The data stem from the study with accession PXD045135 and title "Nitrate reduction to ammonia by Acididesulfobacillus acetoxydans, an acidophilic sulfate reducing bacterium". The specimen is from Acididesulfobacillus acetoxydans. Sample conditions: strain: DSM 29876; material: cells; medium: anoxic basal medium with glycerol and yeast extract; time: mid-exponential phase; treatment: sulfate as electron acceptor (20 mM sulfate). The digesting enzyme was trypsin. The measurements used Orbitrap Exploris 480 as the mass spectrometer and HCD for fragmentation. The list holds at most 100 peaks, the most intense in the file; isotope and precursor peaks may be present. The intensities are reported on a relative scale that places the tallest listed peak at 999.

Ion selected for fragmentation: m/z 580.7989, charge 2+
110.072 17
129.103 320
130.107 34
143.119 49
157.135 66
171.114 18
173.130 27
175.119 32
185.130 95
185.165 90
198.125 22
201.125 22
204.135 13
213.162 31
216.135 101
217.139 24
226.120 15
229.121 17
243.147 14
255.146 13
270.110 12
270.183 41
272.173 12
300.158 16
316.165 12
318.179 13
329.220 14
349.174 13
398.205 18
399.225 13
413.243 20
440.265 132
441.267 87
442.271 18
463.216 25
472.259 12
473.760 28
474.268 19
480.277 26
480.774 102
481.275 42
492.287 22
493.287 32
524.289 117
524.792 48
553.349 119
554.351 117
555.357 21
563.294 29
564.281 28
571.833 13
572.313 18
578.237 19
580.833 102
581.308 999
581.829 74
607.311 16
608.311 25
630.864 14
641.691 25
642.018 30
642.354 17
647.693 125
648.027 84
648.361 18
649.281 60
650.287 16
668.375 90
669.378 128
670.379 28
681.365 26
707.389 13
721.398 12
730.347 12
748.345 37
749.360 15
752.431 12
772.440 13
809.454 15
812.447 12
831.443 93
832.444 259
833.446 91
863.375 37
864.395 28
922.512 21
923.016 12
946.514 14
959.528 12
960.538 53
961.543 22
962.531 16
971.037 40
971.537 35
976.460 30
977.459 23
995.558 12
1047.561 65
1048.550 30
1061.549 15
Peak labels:
y3 +KSD: 349.17
y4 +N: 463.22
y5 +D: 578.24
y6 +A: 649.28
y7 +V: 748.35
y8 +D: 863.38
y9 +L: 976.46
b2 +LA: 185.13
b4 +LD: 413.24
y7-H2O: 730.35
b9-H2O: 922.51
a2: 157.14
y6 13C: 650.29
y9 13C: 977.46
Call: LALDVADNKSD
Estimated probability: 0.90
Mods: none | Formula: C48H81N13O20 | Matched intensity: 9% | Bonds covered: 7 of 10 | Species: Acididesulfobacillus acetoxydans | Residues whose order the peaks leave open: L1-A2, K9-D11